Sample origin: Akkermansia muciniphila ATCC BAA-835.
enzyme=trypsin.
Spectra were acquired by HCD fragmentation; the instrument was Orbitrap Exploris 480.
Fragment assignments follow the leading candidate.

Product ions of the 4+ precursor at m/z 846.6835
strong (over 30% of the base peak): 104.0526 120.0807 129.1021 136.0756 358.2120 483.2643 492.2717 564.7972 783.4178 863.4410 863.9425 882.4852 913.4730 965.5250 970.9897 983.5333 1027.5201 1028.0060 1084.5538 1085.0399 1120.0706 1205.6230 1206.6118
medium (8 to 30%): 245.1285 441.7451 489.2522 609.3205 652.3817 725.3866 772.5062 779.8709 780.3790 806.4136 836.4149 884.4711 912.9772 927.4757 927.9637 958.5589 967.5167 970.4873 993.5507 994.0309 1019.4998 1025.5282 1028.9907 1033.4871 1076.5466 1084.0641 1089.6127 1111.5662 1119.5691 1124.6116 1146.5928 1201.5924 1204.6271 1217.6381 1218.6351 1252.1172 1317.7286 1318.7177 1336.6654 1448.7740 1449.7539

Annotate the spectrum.
y(7) = 772.5062, y(9) +AD = 958.5589, y(10) +M = 1089.6127, y(11) +D = 1204.6271, y(12) +L = 1317.7286, y(13) +M = 1448.7740, y(14)++ +Y = 806.4136, y(15)++ +N = 863.4410, y(16)++ +V = 912.9772, y(17)++ +D = 970.4873, y(18)++ +N = 1027.5201, y(19)++ +L = 1084.0641, y(20)++ +A = 1119.5691, y(29)+++ = 1076.5466, b(6) = 652.3817, b(7) +M = 783.4178, b(8) +V = 882.4852, b(8)++ = 441.7451, b(9) +T = 983.5333, b(9)++ = 492.2717, b(10) +Y = 1146.5928, b(11) +A = 1217.6381, b(11)++ = 609.3205, b(9)-H2O = 965.5250, b(9)-H2O++ = 483.2643, b(10)-H2O++ = 564.7972, imm M = 104.0526, imm Y = 136.0756, y(15)++ 13C = 863.9425, y(16)++ 13C = 913.4730, y(17)++ 13C = 970.9897, b(11) 13C = 1218.6351

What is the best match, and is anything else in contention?
RPLSPTMVTYALNDVNYMLDMADKLTAALR, 99%

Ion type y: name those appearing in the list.
y7, y9, y10, y11, y12, y13, y14, y15, y16, y17, y18, y19, y20 and y29.

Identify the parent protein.
3'-5' exonuclease (Amuc_0573, B2UPD3), residues 137 to 166.